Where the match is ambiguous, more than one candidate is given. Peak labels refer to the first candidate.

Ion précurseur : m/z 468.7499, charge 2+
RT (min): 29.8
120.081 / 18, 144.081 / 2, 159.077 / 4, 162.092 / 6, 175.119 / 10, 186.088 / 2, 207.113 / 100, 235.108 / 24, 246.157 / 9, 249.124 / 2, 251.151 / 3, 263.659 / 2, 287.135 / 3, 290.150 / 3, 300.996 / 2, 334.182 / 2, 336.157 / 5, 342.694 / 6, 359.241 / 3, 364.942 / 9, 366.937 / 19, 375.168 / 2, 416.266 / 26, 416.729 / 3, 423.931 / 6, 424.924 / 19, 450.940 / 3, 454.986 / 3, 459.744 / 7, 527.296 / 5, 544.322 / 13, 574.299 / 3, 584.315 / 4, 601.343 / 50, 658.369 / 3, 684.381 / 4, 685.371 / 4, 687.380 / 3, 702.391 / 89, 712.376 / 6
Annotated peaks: y1 175.119, y2 246.157, y3 359.241, y4 416.266, y5 544.322, y6 601.343, y7 702.391, b2 235.108, b3 336.157, y5-NH3 527.296, y6-NH3 584.315, y7-H2O 684.381, y7-NH3 685.371, y7-H2O²⁺ 342.694, b4-H2O 375.168, a2 207.113, precursor-H2O²⁺ 459.744, internal TG 159.077, internal GQ 186.088, internal FT 249.124, internal TGQ 287.135, Imm-F 120.081
Call: SFTGQGIAR
Confidence in the match: 99%
Other possibilities: -
PTMs: none
Mass error: +3.0 ppm
Matched intensity: 80%
Bond coverage: 7 of 8
Protein: Cyclic nucleotide-gated channel alpha-3 (CNGA3, Q16281)
Location: 64-72
Stretches of unproven order: S1-F2

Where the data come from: Sample source (organism): Homo sapiens. The technique used to fragment the peptides was HCD.